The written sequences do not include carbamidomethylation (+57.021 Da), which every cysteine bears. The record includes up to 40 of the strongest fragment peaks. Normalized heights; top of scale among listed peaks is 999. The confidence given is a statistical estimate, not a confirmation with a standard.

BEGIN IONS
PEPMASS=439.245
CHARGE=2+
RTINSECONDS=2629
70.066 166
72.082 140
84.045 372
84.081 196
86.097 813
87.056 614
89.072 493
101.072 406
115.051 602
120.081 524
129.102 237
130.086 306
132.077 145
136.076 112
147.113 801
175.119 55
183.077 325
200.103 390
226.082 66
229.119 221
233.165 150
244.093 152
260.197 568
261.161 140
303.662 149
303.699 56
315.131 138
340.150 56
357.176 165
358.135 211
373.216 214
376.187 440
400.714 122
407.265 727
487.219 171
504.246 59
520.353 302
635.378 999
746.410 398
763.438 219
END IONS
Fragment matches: {"y1": 147.113, "y2": 260.197, "y3": 407.265, "y4": 520.353, "y5": 635.378, "y6": 763.438, "b1": 115.051, "b3": 358.135, "y1-18": 129.102, "y1-17": 130.086, "y6-17": 746.410, "y6-18^2": 373.216, "b2-17": 226.082, "a1": 87.056, "int(DI)": 229.119, "int(IF-28)": 233.165, "int(QD)": 244.093, "int(IF)": 261.161, "int(QDI)": 357.176, "int(DIF)": 376.187, "int(QDIF)": 504.246, "Imm-Q-17": 84.045, "Imm-K-17": 84.081, "Imm-L/I": 86.097, "Imm-Q": 101.072, "Imm-F": 120.081}
Assignment: [+43.0058]-AQDIFLK (0.90)
PTMs: carbamylation on the N-terminus
Calculated monoisotopic mass: 876.4705 Da
Matched intensity: 80%
Bonds covered: 6 of 6
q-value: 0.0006
Measured neutral mass: 876.475 Da

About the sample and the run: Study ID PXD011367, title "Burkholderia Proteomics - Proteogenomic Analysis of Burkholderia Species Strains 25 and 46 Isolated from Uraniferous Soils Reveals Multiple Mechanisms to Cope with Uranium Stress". The origin of the sample is Burkholderia sp. H5.7(2011). Recorded for this sample: strain: SRS-46; genome: SAMN08567954; material: cells; treatment: uranyl nitrate; dose: 1000 µM uranium; time: 1 day; medium: 4 M medium with 0.04% yeast extract. Proteins were digested with trypsin. Instrument = Q Exactive.